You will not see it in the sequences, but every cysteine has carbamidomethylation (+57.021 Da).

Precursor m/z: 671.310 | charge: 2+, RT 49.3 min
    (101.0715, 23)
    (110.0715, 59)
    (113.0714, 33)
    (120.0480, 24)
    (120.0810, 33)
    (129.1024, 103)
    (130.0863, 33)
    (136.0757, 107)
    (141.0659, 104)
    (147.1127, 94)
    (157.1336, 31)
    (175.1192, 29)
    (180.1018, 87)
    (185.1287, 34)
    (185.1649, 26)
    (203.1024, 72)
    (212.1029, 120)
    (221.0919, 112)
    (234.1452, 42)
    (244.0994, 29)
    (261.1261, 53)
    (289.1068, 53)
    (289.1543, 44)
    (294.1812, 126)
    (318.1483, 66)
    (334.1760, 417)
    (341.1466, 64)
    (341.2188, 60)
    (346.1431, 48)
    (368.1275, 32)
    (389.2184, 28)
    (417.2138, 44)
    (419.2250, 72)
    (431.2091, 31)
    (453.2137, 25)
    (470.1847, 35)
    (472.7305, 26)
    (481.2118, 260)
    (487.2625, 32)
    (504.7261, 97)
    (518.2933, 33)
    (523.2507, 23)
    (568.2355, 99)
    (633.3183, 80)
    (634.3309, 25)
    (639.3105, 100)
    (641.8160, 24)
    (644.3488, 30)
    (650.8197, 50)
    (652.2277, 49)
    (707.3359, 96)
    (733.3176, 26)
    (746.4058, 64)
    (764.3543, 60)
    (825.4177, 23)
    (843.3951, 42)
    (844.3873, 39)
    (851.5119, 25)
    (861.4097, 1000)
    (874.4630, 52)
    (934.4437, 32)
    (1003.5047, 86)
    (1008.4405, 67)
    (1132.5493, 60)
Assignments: 120.0810 -> immonium F, 129.1024 -> y1-H2O, 130.0863 -> y1-NH3, 136.0757 -> immonium Y, 147.1127 -> y1, 221.0919 -> b2, 261.1261 -> internal LM(ox), 294.1812 -> y2, 318.1483 -> internal GLM(ox), 334.1760 -> b3, 417.2138 -> b4-CH4SO, 431.2091 -> y8(2+), 453.2137 -> a4, 472.7305 -> y9-CH4SO(2+), 481.2118 -> b4, 504.7261 -> y9(2+), 523.2507 -> y4, 568.2355 -> internal PGPSND, 639.3105 -> p-CH4SO(2+), 707.3359 -> y6, 764.3543 -> y7, 843.3951 -> y8-H2O, 844.3873 -> y8-NH3, 861.4097 -> y8, 1008.4405 -> y9
ID: YGLM(ox)PGPSNDFK [very high, 99%]
Modified residues: oxidation on M4
Monoisotopic mass: 1340.6071 Da
Backbone bonds with an ion: 8 of 11
Protein: Zinc finger and BTB domain-containing protein 10 (ZBTB10, Q96DT7)
Order taken from the database: Y1-G2, P7-S8, N9-D10

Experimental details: Species of origin: Homo sapiens. Recorded for this sample: strain: U2OS; treatment: hydroxyurea; time: 24 h; extract: His10-SUMO-2 conjugate purification (denaturing). Peptides were generated by digestion with trypsin. Fragmentation method: HCD.